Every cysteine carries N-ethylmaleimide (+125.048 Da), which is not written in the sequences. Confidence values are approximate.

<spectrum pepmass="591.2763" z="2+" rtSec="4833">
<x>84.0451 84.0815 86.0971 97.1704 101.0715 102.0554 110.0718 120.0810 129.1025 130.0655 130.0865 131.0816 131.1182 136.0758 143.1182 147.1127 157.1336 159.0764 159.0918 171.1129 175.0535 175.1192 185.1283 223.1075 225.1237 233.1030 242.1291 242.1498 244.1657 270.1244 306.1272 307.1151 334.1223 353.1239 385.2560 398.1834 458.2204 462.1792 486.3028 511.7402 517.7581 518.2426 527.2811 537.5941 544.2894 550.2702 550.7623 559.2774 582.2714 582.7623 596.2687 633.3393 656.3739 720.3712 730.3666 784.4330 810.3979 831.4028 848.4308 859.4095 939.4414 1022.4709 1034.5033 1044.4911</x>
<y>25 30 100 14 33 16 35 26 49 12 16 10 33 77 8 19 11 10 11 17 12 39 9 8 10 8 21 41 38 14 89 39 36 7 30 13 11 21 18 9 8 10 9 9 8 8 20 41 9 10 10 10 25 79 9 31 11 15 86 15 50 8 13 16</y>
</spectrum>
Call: M[Oxidation]WQSM[Oxidation]TPLR (0.99)
Modified residues: oxidation on M1 and oxidation on M5; Formula: C50H80N14O15S2; Precursor mass error: +1.0 ppm; Share of listed intensity explained: 49%; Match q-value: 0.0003; Protein match: U5 small nuclear ribonucleoprotein 200 kDa helicase (Brr2, Q9VUV9); Residues: 1122-1130; Taxon: Drosophila melanogaster
Fragment assignments:
84.0451,immonium Q-NH3
86.0971,immonium L/I
101.0715,immonium Q
159.0918,immonium W
175.1192,y1
270.1244,b2-CH4SO
306.1272,a2
334.1223,b2
385.2560,y3
398.1834,b3-CH4SO
462.1792,b3
486.3028,y4
517.7581,y8++
559.2774,precursor-CH4SO++
582.2714,precursor-H2O++
582.7623,precursor-NH3++
633.3393,y5
656.3739,y6-CH4SO
720.3712,y6
784.4330,y7-CH4SO
831.4028,y7-NH3
848.4308,y7
1034.5033,y8

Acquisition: Sample source (organism): Drosophila melanogaster. Experimental condition: strain: S2R+; material: cells; genotype: control knockdown (lacZ dsRNA). Protease: trypsin. Fragment spectra were generated by HCD and measured on Q Exactive Plus.